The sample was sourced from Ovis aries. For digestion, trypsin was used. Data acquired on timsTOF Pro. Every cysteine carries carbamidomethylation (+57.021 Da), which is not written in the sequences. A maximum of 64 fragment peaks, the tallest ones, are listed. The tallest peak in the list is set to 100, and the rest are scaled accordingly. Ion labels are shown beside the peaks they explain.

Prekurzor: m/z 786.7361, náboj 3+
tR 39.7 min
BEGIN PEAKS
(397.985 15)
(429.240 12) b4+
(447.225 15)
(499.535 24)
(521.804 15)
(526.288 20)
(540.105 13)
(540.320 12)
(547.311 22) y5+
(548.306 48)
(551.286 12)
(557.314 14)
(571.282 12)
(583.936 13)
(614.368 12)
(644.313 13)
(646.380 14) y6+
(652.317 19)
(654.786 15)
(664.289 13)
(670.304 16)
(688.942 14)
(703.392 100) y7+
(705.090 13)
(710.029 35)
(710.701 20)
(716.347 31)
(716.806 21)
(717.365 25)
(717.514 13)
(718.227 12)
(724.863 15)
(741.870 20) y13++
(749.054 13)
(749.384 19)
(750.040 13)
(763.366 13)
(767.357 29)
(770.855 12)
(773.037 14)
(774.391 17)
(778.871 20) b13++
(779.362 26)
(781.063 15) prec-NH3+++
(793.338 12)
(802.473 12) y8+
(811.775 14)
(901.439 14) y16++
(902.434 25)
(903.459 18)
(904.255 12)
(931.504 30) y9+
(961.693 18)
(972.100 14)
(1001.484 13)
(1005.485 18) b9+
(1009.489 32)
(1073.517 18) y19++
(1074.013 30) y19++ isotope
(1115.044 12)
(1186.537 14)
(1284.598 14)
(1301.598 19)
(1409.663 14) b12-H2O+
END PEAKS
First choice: LVESKGFDEYMKEVGVGMALR
Posterior probability: 0.99
Theoretical neutral mass: 2357.1759 Da
Precursor mass error: +4.5 ppm
Intensity explained: 28%
Bond coverage: 10 of 20
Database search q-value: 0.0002
Neutral mass: 2357.186 Da
Order not fixed by the main ion series: L1-V2, E3-S4, G6-D8, Y10-K12, G17-R21